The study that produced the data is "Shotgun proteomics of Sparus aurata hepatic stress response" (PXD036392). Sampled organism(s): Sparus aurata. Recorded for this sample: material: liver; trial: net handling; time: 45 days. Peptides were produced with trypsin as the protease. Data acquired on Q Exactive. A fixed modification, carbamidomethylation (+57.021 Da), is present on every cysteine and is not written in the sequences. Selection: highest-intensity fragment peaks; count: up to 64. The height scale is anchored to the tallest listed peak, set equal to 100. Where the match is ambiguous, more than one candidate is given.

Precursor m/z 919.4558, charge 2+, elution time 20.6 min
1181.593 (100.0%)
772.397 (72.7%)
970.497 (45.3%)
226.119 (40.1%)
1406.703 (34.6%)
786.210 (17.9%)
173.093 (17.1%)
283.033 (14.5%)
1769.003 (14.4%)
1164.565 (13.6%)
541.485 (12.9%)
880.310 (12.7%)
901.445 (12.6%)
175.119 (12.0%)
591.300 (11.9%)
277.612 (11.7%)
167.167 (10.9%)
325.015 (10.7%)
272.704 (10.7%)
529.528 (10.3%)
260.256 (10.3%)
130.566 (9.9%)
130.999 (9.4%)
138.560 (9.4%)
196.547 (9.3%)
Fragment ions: 772.397: y7, 970.497: y9 +PT, 1181.593: y11 +PN, 591.300: y11++, 1406.703: y13 +PQ, 173.093: b2 +AT, 1164.565: y11-NH3, 226.119: b3-H2O
Possible sequences:
  ATATSPQPNPTPQQNGTK, probability 90%
Intensity explained: 63%; Backbone bonds with an ion: 5 of 17; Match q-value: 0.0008; Order taken from the database: A1-T2, A3-S5, P6-Q7, P8-N9, P10-T11, P12-K18